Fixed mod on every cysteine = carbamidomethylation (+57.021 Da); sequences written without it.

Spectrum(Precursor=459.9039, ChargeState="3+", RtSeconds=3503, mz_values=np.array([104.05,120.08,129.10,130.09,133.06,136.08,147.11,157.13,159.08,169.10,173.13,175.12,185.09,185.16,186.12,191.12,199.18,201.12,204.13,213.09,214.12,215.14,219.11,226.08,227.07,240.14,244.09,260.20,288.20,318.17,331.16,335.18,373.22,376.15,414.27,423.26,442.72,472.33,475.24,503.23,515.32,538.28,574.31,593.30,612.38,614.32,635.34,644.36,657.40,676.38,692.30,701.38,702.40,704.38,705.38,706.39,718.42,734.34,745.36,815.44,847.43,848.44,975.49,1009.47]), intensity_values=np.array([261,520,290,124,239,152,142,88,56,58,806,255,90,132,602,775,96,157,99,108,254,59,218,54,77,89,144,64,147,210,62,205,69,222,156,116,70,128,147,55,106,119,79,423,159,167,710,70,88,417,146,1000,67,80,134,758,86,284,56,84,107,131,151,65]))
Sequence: SITTGAICVYHR
Posterior probability: 0.99
Next best: n/a
Mods: only the fixed ones
Calculated monoisotopic mass: 1376.6871 Da
Matched intensity: 17%
Cleavages seen: 7 of 11
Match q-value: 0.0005
Observed mass: 1376.690 Da
Order not fixed by the main ion series: S1-I2, G5-A6, Y10-H11
Fragment ions: 136.08 [imm. Y], 173.13 [a2], 175.12 [y1], 201.12 [b2], 475.24 [y3], 574.31 [y4], 644.36 [b7], 734.34 [y5], 847.43 [y6], 975.49 [y8]
Probable second peptide in the scan: LEKGEGMPDYLK (3+), giving 147.11 [y1], 260.20 [y2], 423.26 [y3], 538.28 [y4], 614.32 [b6], 635.34 [y5], 1009.47 [y9]

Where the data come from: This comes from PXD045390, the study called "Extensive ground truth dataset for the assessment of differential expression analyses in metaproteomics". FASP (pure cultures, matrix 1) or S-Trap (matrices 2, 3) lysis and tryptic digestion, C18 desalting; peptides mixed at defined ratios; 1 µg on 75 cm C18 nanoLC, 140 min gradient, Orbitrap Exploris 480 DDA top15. The protein sample was treated with trypsin for digestion. The peptide ions were fragmented by HCD; the mass spectrometer was Orbitrap Exploris 480.